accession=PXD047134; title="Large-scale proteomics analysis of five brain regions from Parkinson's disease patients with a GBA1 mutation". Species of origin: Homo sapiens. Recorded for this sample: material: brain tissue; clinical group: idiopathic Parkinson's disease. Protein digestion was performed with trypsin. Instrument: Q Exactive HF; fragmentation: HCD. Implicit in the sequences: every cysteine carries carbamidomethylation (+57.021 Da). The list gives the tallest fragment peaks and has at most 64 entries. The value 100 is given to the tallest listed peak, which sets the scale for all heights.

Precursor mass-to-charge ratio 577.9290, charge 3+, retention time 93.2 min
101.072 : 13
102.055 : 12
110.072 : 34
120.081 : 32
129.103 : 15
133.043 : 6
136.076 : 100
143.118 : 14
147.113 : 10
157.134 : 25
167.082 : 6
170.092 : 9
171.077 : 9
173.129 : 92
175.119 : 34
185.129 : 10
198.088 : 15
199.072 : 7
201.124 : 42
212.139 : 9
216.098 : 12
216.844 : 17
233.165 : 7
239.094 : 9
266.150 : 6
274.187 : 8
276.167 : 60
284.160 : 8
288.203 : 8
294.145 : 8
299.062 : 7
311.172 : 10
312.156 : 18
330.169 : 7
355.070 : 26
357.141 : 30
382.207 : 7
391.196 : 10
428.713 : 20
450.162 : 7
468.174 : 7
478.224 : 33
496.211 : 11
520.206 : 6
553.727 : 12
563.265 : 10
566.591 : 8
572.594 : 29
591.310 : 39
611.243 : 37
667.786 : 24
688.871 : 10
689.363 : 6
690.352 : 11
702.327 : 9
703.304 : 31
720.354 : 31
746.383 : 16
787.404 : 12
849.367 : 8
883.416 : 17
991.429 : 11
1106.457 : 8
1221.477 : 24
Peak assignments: imm(E) (102.055) | imm(Y) (136.076) | a2 (173.129) | y1 (175.119) | b2 (201.124) | y2 (276.167) | b3-H2O (312.156) | b3 (330.169) | int(PGSD) (357.141) | y3 (391.196) | y4 (478.224) | int(PGSDY) (520.206) | y5 (591.310) | y6 (720.354) | b8 (849.367) | y7 (883.416)
Top candidate: SIEPGSDYYELSDTR (prob. 99%)
PTMs: none | Precursor error: +0.9 ppm | Matched intensity: 45% | Bond coverage: 9 of 14 | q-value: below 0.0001 | Protein: Microtubule-associated protein 2 (MAP2, P11137) | Residues: 585-599 | Species: Homo sapiens | Precursor neutral mass: 1730.765 Da | Order not fixed by the main ion series: S1-I2, P4-Y8